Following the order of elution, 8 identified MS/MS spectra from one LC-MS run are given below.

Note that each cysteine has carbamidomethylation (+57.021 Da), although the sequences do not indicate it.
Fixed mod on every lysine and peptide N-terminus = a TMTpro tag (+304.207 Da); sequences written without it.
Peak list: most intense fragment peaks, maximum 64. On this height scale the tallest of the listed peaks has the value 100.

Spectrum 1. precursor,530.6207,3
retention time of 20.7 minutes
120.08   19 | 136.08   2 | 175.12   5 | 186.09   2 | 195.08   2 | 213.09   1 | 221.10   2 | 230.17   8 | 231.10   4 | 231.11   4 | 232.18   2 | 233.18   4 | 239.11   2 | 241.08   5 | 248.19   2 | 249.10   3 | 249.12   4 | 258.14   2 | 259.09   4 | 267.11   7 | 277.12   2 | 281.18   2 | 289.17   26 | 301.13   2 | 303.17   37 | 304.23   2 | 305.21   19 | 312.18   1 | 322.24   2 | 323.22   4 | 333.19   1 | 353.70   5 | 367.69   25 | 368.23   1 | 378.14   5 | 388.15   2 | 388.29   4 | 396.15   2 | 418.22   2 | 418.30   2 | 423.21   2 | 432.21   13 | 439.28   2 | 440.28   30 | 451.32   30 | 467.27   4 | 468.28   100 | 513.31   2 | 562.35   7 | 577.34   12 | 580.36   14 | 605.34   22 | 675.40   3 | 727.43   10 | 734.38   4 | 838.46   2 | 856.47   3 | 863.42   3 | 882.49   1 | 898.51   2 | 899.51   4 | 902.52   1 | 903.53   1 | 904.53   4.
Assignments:
ion	m/z
b1+	468.28
b2++	303.17
y1+	451.32
a1+	440.28
b3++	367.69
b2+	605.34
intact tag	305.21
imm(F)	120.08
y2+	580.36
b4++	432.21
a2+	577.34
y3+	727.43
y2-H2O+	562.35
internal HE	267.11
internal EE-H2O	241.08
internal HEE-H2O	378.14
internal EE-CO	231.10
b3+	734.38
internal EE	259.09
internal EF-CO	249.12
internal HE-H2O	249.10
b4+	863.42
y4+	856.47
internal EF	277.12
internal HE-CO	239.11
internal HEE	396.15
b4-H2O++	423.21
imm(Y)	136.08
y4-H2O+	838.46
Candidate: YHEEFEK - 99%
Protein match: LIM and SH3 domain protein 1 (Lasp1, Q99MZ8)
Protein positions: 122-128
Observed mass: 1588.840 Da

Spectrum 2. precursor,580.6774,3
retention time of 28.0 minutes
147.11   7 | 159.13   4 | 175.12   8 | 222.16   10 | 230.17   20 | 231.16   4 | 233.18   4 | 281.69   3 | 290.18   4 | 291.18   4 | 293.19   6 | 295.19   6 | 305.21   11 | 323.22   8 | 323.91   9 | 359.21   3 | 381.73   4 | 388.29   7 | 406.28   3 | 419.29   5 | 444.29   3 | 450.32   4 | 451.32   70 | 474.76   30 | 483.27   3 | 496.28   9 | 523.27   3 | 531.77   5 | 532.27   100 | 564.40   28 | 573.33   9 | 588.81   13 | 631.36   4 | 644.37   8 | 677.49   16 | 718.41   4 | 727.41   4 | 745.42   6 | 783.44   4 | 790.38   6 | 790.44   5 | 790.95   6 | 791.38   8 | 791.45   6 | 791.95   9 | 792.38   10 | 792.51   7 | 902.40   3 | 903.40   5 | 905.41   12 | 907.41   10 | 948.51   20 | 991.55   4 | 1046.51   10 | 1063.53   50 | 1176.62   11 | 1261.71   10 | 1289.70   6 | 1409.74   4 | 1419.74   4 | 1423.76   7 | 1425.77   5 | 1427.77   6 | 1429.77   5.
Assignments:
ion	m/z
b7++	532.27
y1+	451.32
b7+	1063.53
b6++	474.76
y2+	564.40
b6+	948.51
y3+	677.49
b8++	588.81
intact tag	305.21
b8+	1176.62
b7-NH3+	1046.51
a9+	1261.71
b2-NH3+	573.33
b3-NH3+	644.37
y4+	792.51
b9+	1289.70
b4-NH3+	745.42
b1++	231.16
b4++	381.73
y9-H2O++	631.36
b7-H2O++	523.27
Candidate: REATADDLIK - 99%
Protein match: DNA damage-binding protein 1 (Ddb1, Q9ESW0)
Protein positions: 1122-1131
Observed mass: 1739.010 Da

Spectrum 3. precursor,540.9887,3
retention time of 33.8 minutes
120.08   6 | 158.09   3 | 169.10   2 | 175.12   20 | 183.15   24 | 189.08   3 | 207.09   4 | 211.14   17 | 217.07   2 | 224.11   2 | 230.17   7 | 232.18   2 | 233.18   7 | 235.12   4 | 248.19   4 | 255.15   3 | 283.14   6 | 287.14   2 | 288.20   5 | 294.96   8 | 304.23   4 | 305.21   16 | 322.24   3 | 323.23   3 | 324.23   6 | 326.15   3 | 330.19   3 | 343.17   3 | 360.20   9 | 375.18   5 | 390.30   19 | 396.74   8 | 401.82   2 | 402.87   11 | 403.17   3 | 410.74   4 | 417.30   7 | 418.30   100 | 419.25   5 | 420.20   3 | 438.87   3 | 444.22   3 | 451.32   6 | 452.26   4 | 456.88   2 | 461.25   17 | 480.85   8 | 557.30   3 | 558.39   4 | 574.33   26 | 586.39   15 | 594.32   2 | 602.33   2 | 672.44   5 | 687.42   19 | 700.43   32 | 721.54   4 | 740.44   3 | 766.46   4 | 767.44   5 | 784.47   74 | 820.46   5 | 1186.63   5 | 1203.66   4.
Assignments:
ion	m/z
b1+	418.30
y7+	784.47
b4+	700.43
y5+	574.33
internal PL-CO	183.15
y1+	175.12
y6+	687.42
a1+	390.30
y4+	461.25
internal PL	211.14
intact tag	305.21
b3+	586.39
y3+	360.20
internal PAN	283.14
internal PLL	324.23
y7-NH3+	767.44
b5-NH3+	820.46
a4+	672.44
y11-NH3+	1186.63
b5++	419.25
y11+	1203.66
y7-H2O+	766.46
internal HP	235.12
y8-H2O++	452.26
b5-NH3++	410.74
a3+	558.39
y5-NH3+	557.30
y3-NH3+	343.17
y4-NH3+	444.22
y1-NH3+	158.09
internal PANH	420.20
internal TGQ	287.14
internal PA	169.10
y11++	602.33
Candidate: LPANHPLLTGQR - 99%
Protein match: V-type proton ATPase catalytic subunit A (Atp6v1a, A0A1W2Q641)
Protein positions: 267-278
Observed mass: 1619.944 Da

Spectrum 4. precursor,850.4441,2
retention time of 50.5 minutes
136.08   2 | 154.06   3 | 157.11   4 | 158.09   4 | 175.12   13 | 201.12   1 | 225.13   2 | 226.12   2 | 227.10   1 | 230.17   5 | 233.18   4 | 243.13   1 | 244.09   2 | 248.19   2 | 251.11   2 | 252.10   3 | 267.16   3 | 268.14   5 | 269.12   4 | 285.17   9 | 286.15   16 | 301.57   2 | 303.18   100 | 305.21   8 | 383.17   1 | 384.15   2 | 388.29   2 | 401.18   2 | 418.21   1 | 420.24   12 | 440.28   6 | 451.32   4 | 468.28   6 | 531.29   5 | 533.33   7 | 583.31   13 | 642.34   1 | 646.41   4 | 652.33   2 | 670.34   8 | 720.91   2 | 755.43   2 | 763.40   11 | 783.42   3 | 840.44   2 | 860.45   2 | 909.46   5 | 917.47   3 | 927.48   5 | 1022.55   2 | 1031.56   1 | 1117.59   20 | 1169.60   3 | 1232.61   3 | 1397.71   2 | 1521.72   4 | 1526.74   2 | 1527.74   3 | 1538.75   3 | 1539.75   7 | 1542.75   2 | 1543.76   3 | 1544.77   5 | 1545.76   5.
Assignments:
ion	m/z
y2+	303.18
y10+	1117.59
y2-NH3+	286.15
b2+	583.31
y1+	175.12
y2-H2O+	285.17
b3+	670.34
intact tag	305.21
a1+	440.28
b1+	468.28
y4+	531.29
b6+	927.48
b6-H2O+	909.46
y1-NH3+	158.09
y1-H2O+	157.11
y11+	1232.61
b4+	783.42
b8+	1169.60
y8+	917.47
y7+	860.45
b3-H2O+	652.33
b10+	1397.71
a4+	755.43
b7-H2O+	1022.55
imm(Y)	136.08
internal DQ	244.09
b5+	840.44
y3-NH3+	401.18
a3+	642.34
y3+	418.21
internal LE	243.13
internal SL	201.12
Candidate: YDSLGSLELDQR - 99%
Protein match: RAC-beta serine/threonine-protein kinase (Akt2, P47197)
Protein positions: 456-467
Observed mass: 1698.874 Da

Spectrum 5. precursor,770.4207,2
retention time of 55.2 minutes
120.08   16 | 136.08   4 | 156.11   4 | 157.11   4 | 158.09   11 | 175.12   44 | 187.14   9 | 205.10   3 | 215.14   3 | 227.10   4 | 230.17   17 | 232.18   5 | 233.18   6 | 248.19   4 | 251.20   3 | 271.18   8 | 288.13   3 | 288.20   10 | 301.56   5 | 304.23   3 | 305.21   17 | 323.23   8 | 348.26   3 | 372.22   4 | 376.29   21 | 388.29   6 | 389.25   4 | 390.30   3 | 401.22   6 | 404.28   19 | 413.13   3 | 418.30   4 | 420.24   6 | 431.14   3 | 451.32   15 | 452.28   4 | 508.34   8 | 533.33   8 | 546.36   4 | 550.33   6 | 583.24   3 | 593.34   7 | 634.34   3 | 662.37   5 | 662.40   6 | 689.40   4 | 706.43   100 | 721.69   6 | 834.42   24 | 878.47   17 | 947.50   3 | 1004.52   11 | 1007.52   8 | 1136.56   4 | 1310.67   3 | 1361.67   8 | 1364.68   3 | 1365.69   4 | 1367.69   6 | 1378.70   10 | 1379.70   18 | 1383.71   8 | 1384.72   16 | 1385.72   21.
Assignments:
ion	m/z
y6+	706.43
y1+	175.12
b5+	834.42
a1+	376.29
b1+	404.28
y8+	878.47
intact tag	305.21
imm(F)	120.08
y1-NH3+	158.09
b7+	1004.52
y2+	288.20
internal TL-CO	187.14
y9+	1007.52
b2+	533.33
y2-NH3+	271.18
y5+	593.34
b3+	662.37
y6-NH3+	689.40
y1-H2O+	157.11
y3-NH3+	372.22
y3+	389.25
y10+	1136.56
internal TL	215.14
internal GF	205.10
b6+	947.50
internal EEGD	431.14
Candidate: VEEGDLGFTLR - 99%
Protein match: Rhophilin-2 (Rhpn2, D4A8N7)
Protein positions: 524-534
Observed mass: 1538.827 Da

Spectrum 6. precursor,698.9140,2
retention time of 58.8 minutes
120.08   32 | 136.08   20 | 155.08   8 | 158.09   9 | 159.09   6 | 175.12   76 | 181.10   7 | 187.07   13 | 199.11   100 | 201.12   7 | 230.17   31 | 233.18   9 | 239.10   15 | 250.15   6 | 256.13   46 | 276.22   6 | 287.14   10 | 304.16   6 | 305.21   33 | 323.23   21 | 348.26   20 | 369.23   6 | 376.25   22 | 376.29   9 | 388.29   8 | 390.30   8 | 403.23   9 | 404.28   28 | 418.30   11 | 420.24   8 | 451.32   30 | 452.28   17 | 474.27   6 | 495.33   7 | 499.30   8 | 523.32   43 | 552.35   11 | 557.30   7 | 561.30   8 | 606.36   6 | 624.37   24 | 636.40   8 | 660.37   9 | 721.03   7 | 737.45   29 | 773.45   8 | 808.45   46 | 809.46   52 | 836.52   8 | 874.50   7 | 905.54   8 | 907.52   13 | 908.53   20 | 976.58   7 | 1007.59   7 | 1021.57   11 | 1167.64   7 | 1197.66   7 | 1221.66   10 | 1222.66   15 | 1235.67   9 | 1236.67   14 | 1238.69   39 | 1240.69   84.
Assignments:
ion	m/z
y1+	175.12
b2+	523.32
intact tag	305.21
imm(F)	120.08
b4+	737.45
b3+	624.37
b1+	376.25
a1+	348.26
y9+	1021.57
y2-NH3+	287.14
y1-NH3+	158.09
y6+	660.37
y3+	403.23
b6-H2O+	905.54
y5+	561.30
b5+	836.52
y7+	773.45
y8+	874.50
b7-H2O+	976.58
a2+	495.33
y4+	474.27
b3-H2O+	606.36
y2+	304.16
Candidate: AFTLVSAVER - 90%
Protein match: Transforming growth factor, beta receptor associated protein 1 (Tgfbrap1, A0A0G2JV19)
Protein positions: 68-77
Observed mass: 1395.813 Da

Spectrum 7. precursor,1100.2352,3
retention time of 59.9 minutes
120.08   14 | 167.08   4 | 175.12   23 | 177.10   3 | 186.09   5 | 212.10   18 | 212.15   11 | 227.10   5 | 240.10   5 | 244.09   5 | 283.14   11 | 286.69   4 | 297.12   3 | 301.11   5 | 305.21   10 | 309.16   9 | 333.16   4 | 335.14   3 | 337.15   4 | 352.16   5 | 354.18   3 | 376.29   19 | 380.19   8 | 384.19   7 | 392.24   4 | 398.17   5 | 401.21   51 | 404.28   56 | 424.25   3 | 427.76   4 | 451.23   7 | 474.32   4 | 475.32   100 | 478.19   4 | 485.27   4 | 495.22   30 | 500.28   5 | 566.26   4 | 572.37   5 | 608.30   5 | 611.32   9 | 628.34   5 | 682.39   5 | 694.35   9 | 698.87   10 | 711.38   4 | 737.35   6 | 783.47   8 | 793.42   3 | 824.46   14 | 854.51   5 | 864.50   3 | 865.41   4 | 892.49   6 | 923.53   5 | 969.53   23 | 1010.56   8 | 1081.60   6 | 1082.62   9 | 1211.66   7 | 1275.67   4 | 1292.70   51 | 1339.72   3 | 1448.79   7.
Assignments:
ion	m/z
b2+	475.32
b1+	404.28
y12-CH4SO+	1292.70
y3+	401.21
internal PPNAD	495.22
b7+	969.53
y1+	175.12
a1+	376.29
internal PN	212.10
imm(F)	120.08
y7-CH4SO+	824.46
internal PNA	283.14
intact tag	305.21
y5-NH3+	611.32
b8+	1082.62
internal PPN	309.16
internal APPN	380.19
b5+	783.47
y9-CH4SO+	1010.56
b9+	1211.66
y3-NH3+	384.19
y14-CH4SO+	1448.79
y10-CH4SO+	1081.60
y5+	628.34
y4+	500.28
internal PE	227.10
b6+	854.51
b3+	572.37
internal PPNADL	608.30
internal NAD	301.11
internal PNAD	398.17
y8-CH4SO+	923.53
internal NA	186.09
internal QD	244.09
internal QGF	333.16
y6-CH4SO+	711.38
b10+	1339.72
Candidate: VAPPNADLEQGFQDGVPNASVIM[Oxidation]QVPER - 90%
Observed mass: 3297.684 Da

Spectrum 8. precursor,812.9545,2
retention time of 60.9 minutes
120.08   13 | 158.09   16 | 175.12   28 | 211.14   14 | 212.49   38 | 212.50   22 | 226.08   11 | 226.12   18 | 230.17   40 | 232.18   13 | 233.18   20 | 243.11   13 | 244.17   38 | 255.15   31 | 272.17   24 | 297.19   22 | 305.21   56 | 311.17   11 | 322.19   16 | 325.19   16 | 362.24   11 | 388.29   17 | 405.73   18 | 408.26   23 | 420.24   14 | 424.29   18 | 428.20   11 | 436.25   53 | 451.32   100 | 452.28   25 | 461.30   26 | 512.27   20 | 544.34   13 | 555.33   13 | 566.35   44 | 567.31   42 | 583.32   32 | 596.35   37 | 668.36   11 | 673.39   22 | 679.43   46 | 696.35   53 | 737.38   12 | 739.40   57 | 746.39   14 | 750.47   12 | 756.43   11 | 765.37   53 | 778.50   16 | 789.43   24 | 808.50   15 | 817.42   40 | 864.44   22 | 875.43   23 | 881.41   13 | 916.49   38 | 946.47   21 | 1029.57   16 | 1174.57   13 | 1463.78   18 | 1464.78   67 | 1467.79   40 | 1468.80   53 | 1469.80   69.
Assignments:
ion	m/z
y1+	451.32
intact tag	305.21
b1+	436.25
y3+	679.43
y2+	566.35
b2+	583.32
b4+	875.43
a1+	408.26
b5+	946.47
b3+	746.39
imm(F)	120.08
a2+	555.33
b7+	1174.57
y4+	750.47
Candidate: MFYEALDK - 90%
Protein match: Long-chain-fatty-acid--CoA ligase ACSBG1 (Acsbg1, Q924N5)
Protein positions: 105-112
Observed mass: 1623.894 Da

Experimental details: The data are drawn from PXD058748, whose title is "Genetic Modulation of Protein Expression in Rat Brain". Sample source (organism): Rattus norvegicus. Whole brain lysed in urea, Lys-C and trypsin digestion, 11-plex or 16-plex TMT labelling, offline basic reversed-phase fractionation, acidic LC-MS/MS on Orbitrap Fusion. The proteins underwent trypsin digestion. Instrument and fragmentation method: Orbitrap Fusion, HCD.